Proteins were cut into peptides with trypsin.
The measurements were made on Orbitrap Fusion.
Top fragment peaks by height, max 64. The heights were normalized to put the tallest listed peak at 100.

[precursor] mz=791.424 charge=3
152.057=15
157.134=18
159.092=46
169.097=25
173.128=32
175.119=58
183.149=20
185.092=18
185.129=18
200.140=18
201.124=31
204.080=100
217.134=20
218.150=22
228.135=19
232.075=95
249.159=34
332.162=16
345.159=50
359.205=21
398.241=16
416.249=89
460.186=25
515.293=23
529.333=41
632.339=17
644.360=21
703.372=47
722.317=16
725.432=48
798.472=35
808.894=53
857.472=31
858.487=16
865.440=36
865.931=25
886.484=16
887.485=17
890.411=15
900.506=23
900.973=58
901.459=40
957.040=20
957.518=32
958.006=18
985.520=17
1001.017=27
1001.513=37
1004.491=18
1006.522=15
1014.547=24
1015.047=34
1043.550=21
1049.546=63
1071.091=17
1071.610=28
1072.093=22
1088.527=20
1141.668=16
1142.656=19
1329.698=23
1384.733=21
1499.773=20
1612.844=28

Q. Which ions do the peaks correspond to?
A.
a2+	204.080
b2+	232.075
y4+	416.249
b3+	345.159
imm(W)	159.092
y5+	529.333
y18++ iso1	1015.047
y2-NH3+	201.124
y8+	857.472
b4+	460.186
y18++	1014.547
b12+	1329.698
y2+	218.150
y6+	644.360
y9+	1043.550
y17++	957.040
y2-H2O+	200.140
y19++	1071.091
y4-H2O+	398.241

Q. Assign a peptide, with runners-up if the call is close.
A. C(cam)ALDLSGRPFLVWNVDLPTAK
Posterior probability: 0.90

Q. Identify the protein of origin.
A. Imidazoleglycerol-phosphate dehydratase (hisB, Q5LU92, Ruegeria pomeroyi), residues 105 to 125.